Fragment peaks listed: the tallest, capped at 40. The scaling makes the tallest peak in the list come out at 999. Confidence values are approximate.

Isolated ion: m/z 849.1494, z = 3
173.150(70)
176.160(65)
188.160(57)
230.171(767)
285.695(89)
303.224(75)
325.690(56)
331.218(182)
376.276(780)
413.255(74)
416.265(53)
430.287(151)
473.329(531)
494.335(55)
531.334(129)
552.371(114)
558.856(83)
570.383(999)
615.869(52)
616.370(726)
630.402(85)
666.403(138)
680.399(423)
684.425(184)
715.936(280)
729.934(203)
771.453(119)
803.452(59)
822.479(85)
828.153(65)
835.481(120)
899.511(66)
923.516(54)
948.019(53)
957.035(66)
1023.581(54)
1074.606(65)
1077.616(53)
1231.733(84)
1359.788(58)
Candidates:
  (tmt)-TVTVK(tmt)EDQVM(ox)QQNPPK(tmt), probability 0.99
Modifications: a TMT 6/10/11-plex tag on the N-terminus, a TMT 6/10/11-plex tag on K5, oxidation on M10 and a TMT 6/10/11-plex tag on K16
Theoretical neutral mass: 2544.4190 Da
Precursor mass error: +2.9 ppm
Intensity explained: 79%
Bond coverage: 14 of 15
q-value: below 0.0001
Taxon: Mus musculus
Measured neutral mass: 2544.426 Da
Residues whose order the peaks leave open: none
Fragment assignments:
- 376.276: y1
- 473.329: y2
- 570.383: y3
- 285.695: y3++
- 684.425: y4
- 331.218: b1
- 430.287: b2
- 531.334: b3
- 630.402: b4
- 494.335: b5++
- 558.856: b6++
- 1231.733: b7
- 616.370: b7++
- 1359.788: b8
- 680.399: b8++
- 729.934: b9++
- 803.452: b10++
- 552.371: y3-H2O
- 923.516: y6-NH3
- 1023.581: y7-CH4SO
- 303.224: a1
- 230.171: intact tag

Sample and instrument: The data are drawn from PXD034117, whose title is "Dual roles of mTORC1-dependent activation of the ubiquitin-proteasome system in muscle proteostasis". Species sampled: Mus musculus. The sample: material: skeletal muscle. The sample was digested using trypsin. The experiment used Q Exactive HF as its mass spectrometer.